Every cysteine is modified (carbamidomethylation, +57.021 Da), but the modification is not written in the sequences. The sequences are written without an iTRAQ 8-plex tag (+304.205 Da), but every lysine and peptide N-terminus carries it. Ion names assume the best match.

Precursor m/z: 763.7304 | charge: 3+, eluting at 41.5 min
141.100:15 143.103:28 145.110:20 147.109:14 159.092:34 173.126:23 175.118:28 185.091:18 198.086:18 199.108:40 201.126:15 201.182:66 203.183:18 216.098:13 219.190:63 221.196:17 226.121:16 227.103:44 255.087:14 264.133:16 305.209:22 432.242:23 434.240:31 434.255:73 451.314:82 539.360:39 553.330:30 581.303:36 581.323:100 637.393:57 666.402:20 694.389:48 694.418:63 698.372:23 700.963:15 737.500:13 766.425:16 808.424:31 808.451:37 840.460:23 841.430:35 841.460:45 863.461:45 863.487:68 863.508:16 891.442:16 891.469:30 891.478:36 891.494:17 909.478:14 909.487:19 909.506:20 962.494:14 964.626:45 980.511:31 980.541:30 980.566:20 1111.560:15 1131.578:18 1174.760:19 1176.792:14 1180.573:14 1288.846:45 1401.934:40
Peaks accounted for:
m/z 159.092: imm(W)
m/z 432.242: y4^2
m/z 434.255: b1
m/z 451.314: y1
m/z 553.330: a2
m/z 581.303: y7-NH3^2
m/z 581.323: b2
m/z 637.393: y2
m/z 666.402: a3
m/z 694.418: b3
m/z 766.425: y3
m/z 808.451: b4
m/z 863.487: y4
m/z 891.494: b5-H2O
m/z 909.506: b5
m/z 980.541: b6
m/z 1111.560: b7
Match: EFINTAMSIDPEWK
Reliability: secure
Calculated mass: 2288.1972 Da
Error: -12.2 ppm
Share of listed intensity explained: 37%
Backbone bonds with an ion: 11 of 13
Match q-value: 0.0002
Measured neutral mass: 2288.169 Da

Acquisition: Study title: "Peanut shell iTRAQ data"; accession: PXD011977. organism=Arachis hypogaea. Sample details: run type: fraction series; material: shell; extract: high-pH reversed-phase peptide fraction; itraq channels: mixed treatment conditions. Digested with trypsin. Tandem mass spectra were obtained on TripleTOF 5600.